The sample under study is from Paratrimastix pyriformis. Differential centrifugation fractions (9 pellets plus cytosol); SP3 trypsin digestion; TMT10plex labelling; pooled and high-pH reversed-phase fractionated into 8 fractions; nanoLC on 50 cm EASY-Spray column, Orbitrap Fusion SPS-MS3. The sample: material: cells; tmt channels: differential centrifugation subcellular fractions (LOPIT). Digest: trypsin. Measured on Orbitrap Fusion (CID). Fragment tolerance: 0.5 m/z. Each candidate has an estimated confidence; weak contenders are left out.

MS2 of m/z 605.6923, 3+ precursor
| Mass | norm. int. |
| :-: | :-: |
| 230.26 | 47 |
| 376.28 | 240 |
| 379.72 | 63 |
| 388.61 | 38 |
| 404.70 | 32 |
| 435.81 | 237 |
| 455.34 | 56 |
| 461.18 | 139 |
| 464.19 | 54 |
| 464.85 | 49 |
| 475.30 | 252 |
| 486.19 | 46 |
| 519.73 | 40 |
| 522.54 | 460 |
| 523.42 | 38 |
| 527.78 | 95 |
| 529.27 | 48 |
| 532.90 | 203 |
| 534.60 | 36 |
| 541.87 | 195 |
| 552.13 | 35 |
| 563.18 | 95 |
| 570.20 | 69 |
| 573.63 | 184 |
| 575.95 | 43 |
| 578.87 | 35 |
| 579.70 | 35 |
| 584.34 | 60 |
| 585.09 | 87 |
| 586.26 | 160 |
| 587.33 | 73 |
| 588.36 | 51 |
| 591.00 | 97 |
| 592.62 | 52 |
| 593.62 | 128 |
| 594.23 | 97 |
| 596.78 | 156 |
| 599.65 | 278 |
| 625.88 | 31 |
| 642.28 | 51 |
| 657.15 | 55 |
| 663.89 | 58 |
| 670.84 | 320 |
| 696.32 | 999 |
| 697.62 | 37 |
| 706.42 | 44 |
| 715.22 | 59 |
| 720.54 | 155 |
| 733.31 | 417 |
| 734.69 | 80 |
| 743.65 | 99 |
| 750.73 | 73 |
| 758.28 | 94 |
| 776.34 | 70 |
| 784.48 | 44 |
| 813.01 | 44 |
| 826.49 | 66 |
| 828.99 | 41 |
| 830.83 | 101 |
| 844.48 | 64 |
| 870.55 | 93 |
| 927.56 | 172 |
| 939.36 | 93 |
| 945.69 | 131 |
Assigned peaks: [(376.28, "y1"), (475.30, "y2"), (733.31, "y4"), (870.55, "y5"), (435.81, "y5(2+)"), (529.27, "b3"), (844.48, "b6"), (945.69, "b7"), (541.87, "b8(2+)"), (670.84, "b10(2+)"), (720.54, "b11(2+)"), (527.78, "y7-H2O(2+)"), (927.56, "b7-H2O"), (532.90, "b8-H2O(2+)"), (743.65, "b5 or y11(2+)"), (599.65, "prec-H2O(3+)")]
First choice: (tmt)-VVTLTTTHEEVK(tmt)
Match probability: 99%
Molecular formula: C75[13C]8H141N17[15N]2O25 | Calculated mass: 1814.0555 Da | Error: -0.2 ppm | Intensity explained: 39% | Backbone bonds with an ion: 6 of 11 | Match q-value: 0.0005 | Taxon: Paratrimastix pyriformis | Observed mass: 1814.055 Da | Order not fixed by the main ion series: V1-T3, L4-T6